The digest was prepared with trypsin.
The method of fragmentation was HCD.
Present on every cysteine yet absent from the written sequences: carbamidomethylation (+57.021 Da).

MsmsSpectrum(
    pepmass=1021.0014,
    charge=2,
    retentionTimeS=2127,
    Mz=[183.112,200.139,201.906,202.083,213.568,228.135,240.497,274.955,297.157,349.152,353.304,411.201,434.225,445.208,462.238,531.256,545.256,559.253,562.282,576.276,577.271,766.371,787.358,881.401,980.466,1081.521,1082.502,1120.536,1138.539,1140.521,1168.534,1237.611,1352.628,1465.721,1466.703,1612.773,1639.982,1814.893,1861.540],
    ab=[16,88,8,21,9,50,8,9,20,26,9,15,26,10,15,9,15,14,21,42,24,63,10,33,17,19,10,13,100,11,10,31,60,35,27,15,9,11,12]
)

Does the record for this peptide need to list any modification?
No, there is none to report.

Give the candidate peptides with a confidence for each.
NISNFIDVGTVDGFQGTEK, 0.99

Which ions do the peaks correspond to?
* 200.139 = a2
* 202.083 = int. SN
* 228.135 = b2
* 297.157 = b3-H2O
* 349.152 = int. SNF
* 411.201 = b4-H2O
* 434.225 = y4
* 462.238 = int. ISNF
* 545.256 = y5-NH3
* 559.253 = b5-NH3
* 562.282 = y5
* 576.276 = b5
* 766.371 = y7
* 787.358 = b7-NH3
* 881.401 = y8
* 980.466 = y9
* 1081.521 = y10
* 1120.536 = y11-H2O
* 1138.539 = y11
* 1237.611 = y12
* 1352.628 = y13
* 1465.721 = y14
* 1612.773 = y15

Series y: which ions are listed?
y4, y5, y7, y8, y9, y10, y11, y12, y13, y14 and y15.

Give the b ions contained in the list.
b2 and b5.